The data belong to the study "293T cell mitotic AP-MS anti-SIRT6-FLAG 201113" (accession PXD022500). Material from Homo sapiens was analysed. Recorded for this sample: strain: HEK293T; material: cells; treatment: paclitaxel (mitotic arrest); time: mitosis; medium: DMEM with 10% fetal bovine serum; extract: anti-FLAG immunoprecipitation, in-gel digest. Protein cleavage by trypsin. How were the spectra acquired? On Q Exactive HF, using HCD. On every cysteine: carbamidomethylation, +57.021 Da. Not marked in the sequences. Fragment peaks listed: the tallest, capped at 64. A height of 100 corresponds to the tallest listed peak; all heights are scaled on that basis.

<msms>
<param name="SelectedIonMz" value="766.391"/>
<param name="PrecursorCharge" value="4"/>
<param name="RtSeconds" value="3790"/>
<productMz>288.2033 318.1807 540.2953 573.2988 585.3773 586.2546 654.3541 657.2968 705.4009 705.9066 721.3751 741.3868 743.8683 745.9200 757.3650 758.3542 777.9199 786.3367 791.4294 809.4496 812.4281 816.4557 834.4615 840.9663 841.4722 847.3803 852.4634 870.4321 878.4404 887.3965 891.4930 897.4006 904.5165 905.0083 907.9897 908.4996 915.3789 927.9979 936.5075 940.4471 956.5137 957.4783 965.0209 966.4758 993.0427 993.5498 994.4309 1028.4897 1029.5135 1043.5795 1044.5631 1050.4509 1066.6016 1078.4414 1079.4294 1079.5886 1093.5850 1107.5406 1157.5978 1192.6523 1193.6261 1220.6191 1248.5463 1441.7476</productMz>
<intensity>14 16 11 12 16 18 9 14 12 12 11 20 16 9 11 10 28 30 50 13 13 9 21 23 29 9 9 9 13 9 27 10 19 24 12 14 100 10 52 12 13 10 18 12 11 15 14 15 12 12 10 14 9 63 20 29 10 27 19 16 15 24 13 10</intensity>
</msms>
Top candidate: GRQEDAEEYLGFILNGLHEEM(ox)LNLKK (90%)
Modified residues: oxidation on M21
Elemental formula: C134H212N36O44S
Monoisotopic mass: 3061.5179 Da
Matched intensity: 43%
Bonds covered: 12 of 25
Protein: Ubiquitin carboxyl-terminal hydrolase 10 (USP10, Q14694)
Species: Homo sapiens
Residues whose order the peaks leave open: G1-D5, N15-L17, H18-E19, E20-K26
What each peak is: {"318.1807": "internal-LGF", "586.2546": "b(5)", "657.2968": "b(6)", "721.3751": "y(12)(2+)", "745.9200": "y(13)-CH4SO(2+)", "777.9199": "y(13)(2+)", "786.3367": "b(7)", "834.4615": "y(14)(2+)", "891.4930": "y(7)", "907.9897": "y(15)(2+)", "908.4996": "y(15)(2+) isotope", "915.3789": "b(8)", "927.9979": "y(16)-NH3(2+)", "936.5075": "y(16)(2+)", "993.0427": "y(17)(2+)", "993.5498": "y(17)(2+) isotope", "1050.4509": "a(9)", "1078.4414": "b(9)", "1157.5978": "y(9)", "1248.5463": "b(11)", "1441.7476": "y(12)"}